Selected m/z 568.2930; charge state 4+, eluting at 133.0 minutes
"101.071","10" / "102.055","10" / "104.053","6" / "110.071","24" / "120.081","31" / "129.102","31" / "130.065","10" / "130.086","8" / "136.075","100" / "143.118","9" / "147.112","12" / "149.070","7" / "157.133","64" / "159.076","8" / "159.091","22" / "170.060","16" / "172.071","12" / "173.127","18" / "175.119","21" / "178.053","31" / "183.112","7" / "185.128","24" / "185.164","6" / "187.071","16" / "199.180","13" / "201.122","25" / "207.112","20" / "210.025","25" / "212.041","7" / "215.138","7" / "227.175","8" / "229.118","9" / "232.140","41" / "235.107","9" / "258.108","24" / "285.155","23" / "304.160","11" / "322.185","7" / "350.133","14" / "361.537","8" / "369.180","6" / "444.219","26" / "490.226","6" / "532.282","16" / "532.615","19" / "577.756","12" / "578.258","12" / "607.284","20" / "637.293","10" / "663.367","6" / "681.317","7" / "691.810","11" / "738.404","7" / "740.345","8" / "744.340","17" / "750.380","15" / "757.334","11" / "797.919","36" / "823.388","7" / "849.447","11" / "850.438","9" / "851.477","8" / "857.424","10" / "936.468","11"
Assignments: 175.12 y1 | 232.14 y2 | 444.22 y4 | 607.28 y5 | 744.34 y6 | 857.42 y7 | 663.37 y11++ | 797.92 y14++ | 532.28 y14+++ | 185.13 b2 | 157.13 a2 | 258.11 int ADA | 350.13 int YAD | 110.07 Imm-H | 136.08 Imm-Y | 532.62 y14+++ isotope
Top candidate: ALYADAAPGDKNLLLHYPDGR
Confidence: 0.90
Modified residues: none
Chemical formula: C102H156N28O31
Calculated monoisotopic mass: 2269.1491 Da
Mass error: -2.7 ppm
Share of listed intensity explained: 44%
Protein match: Isoform 2 of Sarcalumenin (Srl, Q7TQ48-1)
Residues: 54-74
Precursor neutral mass: 2269.143 Da
Order not shown by the fragments: A1-L2, Y3-A7, P8-D10, K11-L14, P18-D19

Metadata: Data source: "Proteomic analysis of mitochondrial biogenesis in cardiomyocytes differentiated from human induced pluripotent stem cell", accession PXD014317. Species listed for the study: Homo sapiens and Mus musculus. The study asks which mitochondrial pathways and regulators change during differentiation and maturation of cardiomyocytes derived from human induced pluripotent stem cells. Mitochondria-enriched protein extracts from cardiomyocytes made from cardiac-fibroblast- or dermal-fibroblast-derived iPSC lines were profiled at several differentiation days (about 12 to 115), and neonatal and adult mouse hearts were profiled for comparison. Protease for the digest: trypsin. Acquisition was done on Q Exactive.